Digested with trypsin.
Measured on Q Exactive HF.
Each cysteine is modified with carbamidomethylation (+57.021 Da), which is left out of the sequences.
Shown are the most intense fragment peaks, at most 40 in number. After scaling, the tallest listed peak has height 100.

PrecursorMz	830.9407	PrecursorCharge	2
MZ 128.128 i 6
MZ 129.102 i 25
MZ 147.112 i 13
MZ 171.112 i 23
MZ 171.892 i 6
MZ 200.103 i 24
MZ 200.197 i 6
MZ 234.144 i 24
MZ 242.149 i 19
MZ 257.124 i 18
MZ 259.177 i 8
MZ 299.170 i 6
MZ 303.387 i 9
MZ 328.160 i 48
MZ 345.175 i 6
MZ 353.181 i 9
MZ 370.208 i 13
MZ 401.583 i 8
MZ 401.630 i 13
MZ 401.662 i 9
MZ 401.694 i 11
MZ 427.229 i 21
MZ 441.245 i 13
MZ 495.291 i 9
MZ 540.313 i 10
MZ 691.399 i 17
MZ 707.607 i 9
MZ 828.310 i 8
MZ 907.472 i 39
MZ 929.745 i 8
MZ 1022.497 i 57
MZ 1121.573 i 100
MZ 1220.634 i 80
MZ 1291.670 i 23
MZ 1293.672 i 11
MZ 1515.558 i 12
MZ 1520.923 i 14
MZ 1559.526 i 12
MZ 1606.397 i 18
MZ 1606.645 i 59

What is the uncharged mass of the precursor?
1659.867 Da, the result of (m/z minus 1.00728) times 2.

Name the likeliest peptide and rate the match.
IGAQAVVDSEKSEISK
Conf.: 99%

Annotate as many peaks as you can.
129.102 (y1-H2O); 147.112 (y1); 171.112 (b2); 200.103 (AQ internal); 234.144 (y2); 242.149 (b3); 257.124 (GAQ internal); 299.170 (QAV internal); 328.160 (GAQA internal); 345.175 (SEK internal); 353.181 (b4-NH3); 370.208 (b4); 441.245 (b5); 540.313 (b6); 691.399 (y6); 907.472 (y8); 1022.497 (y9); 1121.573 (y10); 1220.634 (y11); 1291.670 (y12)

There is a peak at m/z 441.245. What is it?
Peak m/z 441.245 -> b5: the first 5 residues (IGAQA), charge 1+.

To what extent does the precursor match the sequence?
The calculated m/z comes out at 830.9412, for an error of -0.7 ppm.